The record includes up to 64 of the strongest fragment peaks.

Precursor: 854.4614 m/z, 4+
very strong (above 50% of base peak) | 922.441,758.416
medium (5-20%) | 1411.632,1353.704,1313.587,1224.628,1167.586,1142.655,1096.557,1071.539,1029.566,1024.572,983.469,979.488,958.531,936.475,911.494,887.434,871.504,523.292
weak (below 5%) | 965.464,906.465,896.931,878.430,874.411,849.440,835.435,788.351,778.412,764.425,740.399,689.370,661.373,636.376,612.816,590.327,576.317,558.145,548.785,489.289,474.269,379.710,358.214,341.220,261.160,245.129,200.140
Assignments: int(VIAG) = 341.220; y8(2+) = 379.710; b10(2+) = 548.785; y6 = 590.327; b12(2+) = 612.816; y7 = 661.373; y8-H2O = 740.399; y8 = 758.416; y9 = 871.504; b19-H2O(2+) = 887.434; y10 = 958.531; b9-H2O = 965.464; b9 = 983.469; y11 = 1029.566; b23-H2O(2+) = 1071.539; b10 = 1096.557; y12 = 1142.655; b11 = 1167.586; b12 = 1224.628
Putative peptide: EKDDELGPVIAGPPAGASSPLASLLASLPASASLGR (0.90)
Elemental formula: C149H248N40O51
Precursor error: +3.6 ppm
Share of listed intensity explained: 49%
Backbone bonds with an ion: 11 of 35
From protein: Ubiquitin carboxyl-terminal hydrolase family 2 protein (BN1205_083190, V4ZIR0)
Residues: 478-513
Protein's organism: Toxoplasma gondii
Neutral mass: 3413.816 Da
Stretches of unproven order: E1-V9, P13-L24, S31-R36

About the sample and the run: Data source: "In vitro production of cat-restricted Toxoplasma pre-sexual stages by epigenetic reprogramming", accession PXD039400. Species listed for the study: Homo sapiens and Toxoplasma gondii RH. Recorded for this sample: strain: RH AP2XII-1 mAID / AP2XI-2 mAID; material: infected human foreskin fibroblast cells; genotype: AP2XII-1 and AP2XI-2 conditional double knockdown (auxin-inducible degron); treatment: indole-3-acetic acid (AP2 depletion); time: 48 h; medium: DMEM with 10% fetal bovine serum. The protease here was trypsin. The instrument in this experiment was Q Exactive HF.